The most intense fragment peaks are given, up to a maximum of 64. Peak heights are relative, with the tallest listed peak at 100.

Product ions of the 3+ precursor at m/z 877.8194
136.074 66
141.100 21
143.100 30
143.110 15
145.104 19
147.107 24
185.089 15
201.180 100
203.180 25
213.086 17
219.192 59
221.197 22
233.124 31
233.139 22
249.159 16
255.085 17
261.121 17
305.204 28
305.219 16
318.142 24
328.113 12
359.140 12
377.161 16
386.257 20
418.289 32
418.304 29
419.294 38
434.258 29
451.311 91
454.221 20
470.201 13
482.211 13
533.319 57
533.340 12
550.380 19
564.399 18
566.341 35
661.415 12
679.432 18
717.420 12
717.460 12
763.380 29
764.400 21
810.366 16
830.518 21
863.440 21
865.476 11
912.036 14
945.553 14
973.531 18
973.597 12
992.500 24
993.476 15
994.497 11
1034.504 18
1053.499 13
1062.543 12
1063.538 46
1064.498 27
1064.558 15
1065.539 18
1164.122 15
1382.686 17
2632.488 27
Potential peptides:
  (itraq8)-ENFDFRPGMITINLDLK(itraq8) (90%)
Modifications: an iTRAQ 8-plex tag on the N-terminus and an iTRAQ 8-plex tag on K17
Molecular formula: C105[13C]14H191N29[15N]2O33S
Monoisotopic mass: 2630.4352 Da
Precursor error: +0.5 ppm
Bonds covered: 5 of 16
Precursor neutral mass: 2630.436 Da
Order not fixed by the main ion series: N2-I12, N13-L14
Labelled peaks:
* 451.311 = y1
* 564.399 = y2
* 679.432 = y3
* 434.258 = b1
* 863.440 = b12(2+)
* 1034.504 = b15(2+)
* 661.415 = y3-H2O

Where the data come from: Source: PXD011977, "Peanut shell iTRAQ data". This sample is of Arachis hypogaea origin. Sample details: run type: fraction series; material: shell; extract: high-pH reversed-phase peptide fraction; itraq channels: mixed treatment conditions. The peptides result from digestion with trypsin. Which instrument? TripleTOF 5600.